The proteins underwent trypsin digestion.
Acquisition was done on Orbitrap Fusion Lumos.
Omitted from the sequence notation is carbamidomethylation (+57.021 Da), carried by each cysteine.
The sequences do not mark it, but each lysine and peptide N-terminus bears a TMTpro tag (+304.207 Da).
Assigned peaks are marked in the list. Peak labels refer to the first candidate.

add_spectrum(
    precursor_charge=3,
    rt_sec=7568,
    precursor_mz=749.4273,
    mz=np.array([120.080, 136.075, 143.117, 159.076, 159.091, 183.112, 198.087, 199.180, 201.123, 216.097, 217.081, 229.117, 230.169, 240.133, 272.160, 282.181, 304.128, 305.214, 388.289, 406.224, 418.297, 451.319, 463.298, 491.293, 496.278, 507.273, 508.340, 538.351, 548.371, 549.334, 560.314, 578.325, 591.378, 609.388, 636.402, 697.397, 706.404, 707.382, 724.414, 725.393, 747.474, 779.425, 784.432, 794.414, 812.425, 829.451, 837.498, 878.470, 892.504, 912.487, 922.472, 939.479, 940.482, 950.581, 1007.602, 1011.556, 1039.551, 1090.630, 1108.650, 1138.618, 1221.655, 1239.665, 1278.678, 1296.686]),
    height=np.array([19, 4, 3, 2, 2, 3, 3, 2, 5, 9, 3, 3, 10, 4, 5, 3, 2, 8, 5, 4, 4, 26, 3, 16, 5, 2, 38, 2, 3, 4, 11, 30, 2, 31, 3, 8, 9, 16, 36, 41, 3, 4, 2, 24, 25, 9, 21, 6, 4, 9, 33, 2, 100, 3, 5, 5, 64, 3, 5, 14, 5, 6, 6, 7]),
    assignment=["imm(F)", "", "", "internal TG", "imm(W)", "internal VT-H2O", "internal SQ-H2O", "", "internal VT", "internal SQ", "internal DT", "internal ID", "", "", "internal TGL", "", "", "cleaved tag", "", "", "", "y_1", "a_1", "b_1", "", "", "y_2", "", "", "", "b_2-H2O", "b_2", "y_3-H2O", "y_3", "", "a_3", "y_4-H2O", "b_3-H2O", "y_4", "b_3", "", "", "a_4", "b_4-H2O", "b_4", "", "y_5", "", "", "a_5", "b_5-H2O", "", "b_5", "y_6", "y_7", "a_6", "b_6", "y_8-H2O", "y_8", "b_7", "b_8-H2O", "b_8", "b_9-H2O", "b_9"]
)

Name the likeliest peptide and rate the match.
#1 WSFSQVVTGLIDTGK, almost certain, 99%

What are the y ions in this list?
y1, y2, y3, y4, y5, y6, y7 and y8.

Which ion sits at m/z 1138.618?
The annotation at m/z 1138.618 is b_7, which stands for the first 7 residues (WSFSQVV), charge 1+.

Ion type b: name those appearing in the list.
b1, b2, b3, b4, b5, b6, b7, b8 and b9.

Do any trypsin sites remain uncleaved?
Missed sites: 0.